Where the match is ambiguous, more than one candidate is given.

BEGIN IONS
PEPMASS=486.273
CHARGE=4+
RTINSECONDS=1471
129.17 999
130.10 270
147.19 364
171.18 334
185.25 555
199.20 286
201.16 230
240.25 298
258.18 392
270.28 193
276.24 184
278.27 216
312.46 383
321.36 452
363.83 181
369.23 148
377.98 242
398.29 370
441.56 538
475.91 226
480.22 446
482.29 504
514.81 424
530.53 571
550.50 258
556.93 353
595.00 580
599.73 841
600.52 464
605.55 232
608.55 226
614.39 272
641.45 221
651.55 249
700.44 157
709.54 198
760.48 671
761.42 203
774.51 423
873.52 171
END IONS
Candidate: RLQKDLEGLSQRLEEK
Chance of being right: 0.99
Mods: none | Calculated monoisotopic mass: 1941.0643 Da | Explained intensity: 32%
Fragment assignments: a(1) or y(1)-H2O 129.17; y(10)^2+ 595.00; y(9)^2+ 530.53; b(5)^2+ 321.36; b(3) 398.29; y(1) 147.19; y(11)^2+ 651.55; b(6)^2+ 377.98; b(12)^3+ 475.91; b(5) 641.45; b(2) 270.28; y(2) 276.24

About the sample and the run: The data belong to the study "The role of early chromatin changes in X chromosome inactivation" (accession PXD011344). Source species: Mus musculus. Conditions of this sample: strain: TX1072 female embryonic stem cell line or derived clone; material: embryonic stem cell nuclear extract; extract: anti-FLAG immunoprecipitation, on-bead digest. Proteolysis: trypsin. Note that the data were acquired on Orbitrap Fusion with HCD fragmentation. Fragment tolerance: 0.5 m/z.